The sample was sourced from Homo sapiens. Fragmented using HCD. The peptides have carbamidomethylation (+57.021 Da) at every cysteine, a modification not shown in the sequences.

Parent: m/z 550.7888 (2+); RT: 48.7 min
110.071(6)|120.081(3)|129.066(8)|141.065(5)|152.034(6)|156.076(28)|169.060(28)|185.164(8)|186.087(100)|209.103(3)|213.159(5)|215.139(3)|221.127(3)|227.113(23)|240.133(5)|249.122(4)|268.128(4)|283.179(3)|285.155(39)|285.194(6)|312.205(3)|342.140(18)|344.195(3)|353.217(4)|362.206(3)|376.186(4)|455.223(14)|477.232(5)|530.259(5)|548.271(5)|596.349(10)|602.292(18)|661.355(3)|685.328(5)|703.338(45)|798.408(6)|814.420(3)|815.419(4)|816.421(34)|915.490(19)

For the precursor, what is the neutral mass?
It comes to 1099.563 Da, via (m/z − 1.00728) × 2.

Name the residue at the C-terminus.
Histidine (H).

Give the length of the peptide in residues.
Residue count: 10.

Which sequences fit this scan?
GQVITFLDAH (0.99)

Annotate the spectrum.
110.071 = immonium H; 120.081 = immonium F; 156.076 = y1; 169.060 = b2-17; 185.164 = int VI-28; 186.087 = b2; 209.103 = y2-18; 213.159 = int VI; 215.139 = int IT; 221.127 = int TF-28; 227.113 = y2; 249.122 = int TF; 268.128 = b3-17; 285.155 = b3; 342.140 = y3; 344.195 = int ITF-18; 362.206 = int ITF; 376.186 = int FLD; 455.223 = y4; 477.232 = int TFLD; 602.292 = y5; 685.328 = y6-18; 703.338 = y6; 798.408 = y7-18; 816.421 = y7; 915.490 = y8

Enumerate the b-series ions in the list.
b2 and b3.

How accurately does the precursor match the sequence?
The theoretical value, m/z 550.7904, yields a relative error of -2.9 ppm.

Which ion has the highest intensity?
m/z 186.087 is assigned as b2, that is, the first 2 residues (GQ), charge 1+.

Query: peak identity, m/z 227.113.
The signal at m/z 227.113 is annotated y2: the last 2 residues (AH), charge 1+.